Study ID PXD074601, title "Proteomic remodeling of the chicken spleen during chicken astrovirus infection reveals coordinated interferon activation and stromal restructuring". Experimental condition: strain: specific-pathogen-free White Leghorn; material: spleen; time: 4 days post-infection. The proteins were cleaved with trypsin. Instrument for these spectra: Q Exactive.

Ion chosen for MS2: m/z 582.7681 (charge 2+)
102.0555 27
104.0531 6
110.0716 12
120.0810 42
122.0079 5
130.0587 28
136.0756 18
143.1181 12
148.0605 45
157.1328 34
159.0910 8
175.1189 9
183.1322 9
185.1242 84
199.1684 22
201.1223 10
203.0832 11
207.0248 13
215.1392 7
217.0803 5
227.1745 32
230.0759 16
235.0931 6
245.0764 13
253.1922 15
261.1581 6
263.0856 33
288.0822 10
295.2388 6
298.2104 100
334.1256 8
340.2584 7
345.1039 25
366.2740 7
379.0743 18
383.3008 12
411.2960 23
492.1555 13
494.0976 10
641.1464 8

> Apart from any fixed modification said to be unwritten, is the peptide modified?
Yes. The peptide carries the following: methylthio (MMTS) blocking on C6.

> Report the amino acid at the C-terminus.
That is glutamate (E).

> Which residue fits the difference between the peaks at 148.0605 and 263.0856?
The two peaks differ by 115.0251; this matches aspartate (D), residue mass 115.0269.

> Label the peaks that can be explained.
148.0605 y1; 263.0856 y2; 492.1555 y5; 641.1464 y6; 185.1242 b2; 298.2104 b3; 411.2960 b4; 245.0764 y2-H2O; 157.1328 a2; 383.3008 a4; 230.0759 int(GGD); 288.0822 int(GDD); 340.2584 int(LLL); 345.1039 int(GGDD); 379.0743 int(C[Methylthio]GGD); 102.0555 imm E

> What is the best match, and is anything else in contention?
ALLLLC[Methylthio]GGDDE, probability 99%